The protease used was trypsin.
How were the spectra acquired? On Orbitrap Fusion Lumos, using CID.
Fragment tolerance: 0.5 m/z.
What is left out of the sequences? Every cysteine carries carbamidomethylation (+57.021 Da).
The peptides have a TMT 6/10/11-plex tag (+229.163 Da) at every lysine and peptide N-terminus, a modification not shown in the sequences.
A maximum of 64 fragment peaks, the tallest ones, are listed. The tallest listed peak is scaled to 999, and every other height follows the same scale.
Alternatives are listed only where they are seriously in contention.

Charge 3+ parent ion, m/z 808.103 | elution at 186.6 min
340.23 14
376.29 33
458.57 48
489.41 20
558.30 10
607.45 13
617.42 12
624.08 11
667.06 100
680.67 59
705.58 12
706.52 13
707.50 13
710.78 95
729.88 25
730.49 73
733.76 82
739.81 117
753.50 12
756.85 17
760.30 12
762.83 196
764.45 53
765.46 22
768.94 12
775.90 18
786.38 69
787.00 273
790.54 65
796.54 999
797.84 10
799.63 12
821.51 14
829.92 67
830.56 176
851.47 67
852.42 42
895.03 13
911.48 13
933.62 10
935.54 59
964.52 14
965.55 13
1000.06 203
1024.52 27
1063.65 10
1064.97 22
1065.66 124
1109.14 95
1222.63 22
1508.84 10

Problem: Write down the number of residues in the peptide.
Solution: It has 18 residues.

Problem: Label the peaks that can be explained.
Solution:
667.06 y6
764.45 y7
851.47 y8
964.52 y9
458.57 b4(2+)
680.67 b8(2+)
729.88 b9(2+)
786.38 b10(2+)
829.92 b11(2+)
935.54 b13(2+)
1000.06 b14(2+)
1064.97 b15(2+)
765.46 y7 13C
852.42 y8 13C

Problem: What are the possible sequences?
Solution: QEAKPEAFVLSPLEMSST
ID confidence: confident, 99%

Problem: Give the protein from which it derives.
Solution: Mediator of DNA damage checkpoint protein 1 (MDC1, Q14676), residues 2072 to 2089.

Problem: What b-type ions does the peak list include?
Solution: b4, b8, b9, b10, b11, b13, b14 and b15.